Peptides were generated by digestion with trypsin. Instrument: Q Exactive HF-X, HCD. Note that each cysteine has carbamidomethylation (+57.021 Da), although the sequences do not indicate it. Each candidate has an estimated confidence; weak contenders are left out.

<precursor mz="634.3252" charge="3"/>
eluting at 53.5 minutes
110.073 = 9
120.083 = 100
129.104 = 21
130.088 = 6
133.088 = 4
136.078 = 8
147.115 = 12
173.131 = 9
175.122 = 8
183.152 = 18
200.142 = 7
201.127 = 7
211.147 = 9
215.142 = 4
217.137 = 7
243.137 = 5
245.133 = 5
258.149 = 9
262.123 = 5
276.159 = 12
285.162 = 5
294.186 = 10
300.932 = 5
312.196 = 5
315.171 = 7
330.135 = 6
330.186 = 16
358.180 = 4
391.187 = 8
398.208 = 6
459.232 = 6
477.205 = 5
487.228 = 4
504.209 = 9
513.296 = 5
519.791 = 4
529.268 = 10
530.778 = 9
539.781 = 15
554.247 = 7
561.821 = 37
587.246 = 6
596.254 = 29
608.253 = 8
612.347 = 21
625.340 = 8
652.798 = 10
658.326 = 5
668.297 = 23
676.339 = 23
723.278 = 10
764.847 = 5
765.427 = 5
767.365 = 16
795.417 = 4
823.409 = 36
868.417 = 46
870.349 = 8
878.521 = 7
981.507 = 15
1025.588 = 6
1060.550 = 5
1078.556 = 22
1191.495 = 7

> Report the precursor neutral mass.
The neutral mass is 1899.954 Da, from (m/z − 1.00728) × 3.

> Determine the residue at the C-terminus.
Lysine, i.e. K.

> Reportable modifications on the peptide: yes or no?
No, none.

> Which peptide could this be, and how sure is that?
AKDVDFFPLTVNYDEK
Estimated probability: 99%

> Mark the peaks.
147.115: y1 | 276.159: y2 | 391.187: y3 | 668.297: y5 | 767.365: y6 | 868.417: y7 | 981.507: y8 | 1078.556: y9 | 539.781: y9(2+) | 200.142: b2 | 315.171: b3 | 529.268: b5 | 676.339: b6 | 823.409: b7 | 129.104: y1-H2O | 130.088: y1-NH3 | 258.149: y2-H2O | 1060.550: y9-H2O | 530.778: y9-H2O(2+) | 658.326: b6-H2O | 795.417: a7 | 173.131: internal TV-CO | 183.152: internal PL-CO | 201.127: internal TV | 211.147: internal PL | 215.142: internal LT | 217.137: internal FP-CO | 245.133: internal FP | 294.186: internal PLT-H2O | 312.196: internal PLT | 330.135: internal DVD | 477.205: internal DVDF | 120.083: imm. F | 136.078: imm. Y

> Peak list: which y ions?
y1, y2, y3, y5, y6, y7, y8 and y9.